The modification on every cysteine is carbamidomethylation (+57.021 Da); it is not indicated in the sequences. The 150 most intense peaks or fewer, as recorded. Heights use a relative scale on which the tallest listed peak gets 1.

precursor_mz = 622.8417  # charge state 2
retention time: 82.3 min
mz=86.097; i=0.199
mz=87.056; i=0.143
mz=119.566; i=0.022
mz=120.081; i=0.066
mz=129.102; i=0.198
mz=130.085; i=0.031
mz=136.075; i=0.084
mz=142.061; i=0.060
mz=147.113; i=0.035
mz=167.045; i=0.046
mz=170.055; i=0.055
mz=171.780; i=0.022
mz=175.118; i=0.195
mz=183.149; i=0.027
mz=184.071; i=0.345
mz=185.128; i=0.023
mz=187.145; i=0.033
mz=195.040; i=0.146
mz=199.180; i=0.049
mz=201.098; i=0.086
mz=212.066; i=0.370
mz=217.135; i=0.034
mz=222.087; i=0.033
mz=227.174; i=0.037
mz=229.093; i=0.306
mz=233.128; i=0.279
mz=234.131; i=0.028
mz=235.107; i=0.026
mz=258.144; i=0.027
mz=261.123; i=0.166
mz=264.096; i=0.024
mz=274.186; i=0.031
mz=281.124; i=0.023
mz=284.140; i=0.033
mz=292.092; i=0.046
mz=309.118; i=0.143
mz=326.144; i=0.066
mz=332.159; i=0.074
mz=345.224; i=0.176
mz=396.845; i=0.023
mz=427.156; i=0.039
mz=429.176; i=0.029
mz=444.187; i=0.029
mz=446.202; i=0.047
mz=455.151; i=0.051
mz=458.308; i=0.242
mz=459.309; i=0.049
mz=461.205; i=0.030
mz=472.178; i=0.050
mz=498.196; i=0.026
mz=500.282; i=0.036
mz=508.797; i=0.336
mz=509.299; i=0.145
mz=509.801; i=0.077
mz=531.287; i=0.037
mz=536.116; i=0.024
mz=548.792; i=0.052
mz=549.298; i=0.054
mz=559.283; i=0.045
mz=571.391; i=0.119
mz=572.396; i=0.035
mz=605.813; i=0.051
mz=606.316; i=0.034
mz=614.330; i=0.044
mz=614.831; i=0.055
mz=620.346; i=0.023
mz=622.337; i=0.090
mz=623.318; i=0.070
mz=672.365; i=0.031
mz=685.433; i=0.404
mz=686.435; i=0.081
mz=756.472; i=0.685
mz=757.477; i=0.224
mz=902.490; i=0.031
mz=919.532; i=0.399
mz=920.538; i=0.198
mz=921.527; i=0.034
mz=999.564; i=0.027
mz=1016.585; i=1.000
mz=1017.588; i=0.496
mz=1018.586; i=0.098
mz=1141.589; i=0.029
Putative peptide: NNPYANIIAVR [confident]
Molecular formula: C55H89N17O16; Monoisotopic mass: 1243.6673 Da; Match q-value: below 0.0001; Protein: Lipoprotein (BATR1942_14285, A0ABN3ZES5); Location: 224-234; Protein's organism: Bacillus atrophaeus; Residues the ladder does not order: none
Peak annotations: 86.097 -> Imm-L/I, 87.056 -> a1, 136.075 -> Imm-Y, 175.118 -> y1, 185.128 -> internal IA, 199.180 -> internal II-CO, 201.098 -> a2, 212.066 -> b2-NH3, 227.174 -> internal II, 229.093 -> b2, 233.128 -> internal PY-CO, 234.131 -> internal PY-CO 13C, 235.107 -> internal YA, 261.123 -> internal PY, 274.186 -> y2, 309.118 -> b3-NH3, 326.144 -> b3, 332.159 -> internal PYA, 345.224 -> y3, 446.202 -> internal NPYA, 458.308 -> y4, 459.309 -> y4 13C, 472.178 -> b4-NH3, 500.282 -> y9-NH3^2, 508.797 -> y9^2, 509.299 -> y9^2 13C, 509.801 -> y9^2 13C2, 559.283 -> internal PYANI, 571.391 -> y5, 572.396 -> y5 13C, 614.330 -> parent-NH3^2, 614.831 -> parent-NH3^2 13C, 672.365 -> internal PYANII, 685.433 -> y6, 686.435 -> y6 13C, 756.472 -> y7, 757.477 -> y7 13C, 919.532 -> y8, 920.538 -> y8 13C, 999.564 -> y9-NH3, 1016.585 -> y9, 1017.588 -> y9 13C, 1018.586 -> y9 13C2

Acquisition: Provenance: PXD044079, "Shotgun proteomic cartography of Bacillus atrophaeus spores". organism=Bacillus atrophaeus ATCC 9372. Experimental condition: strain: ATCC 9372; material: spores; extract: SDS-PAGE single band, trypsin digest. Digest: trypsin. The peptides were measured on Q Exactive HF.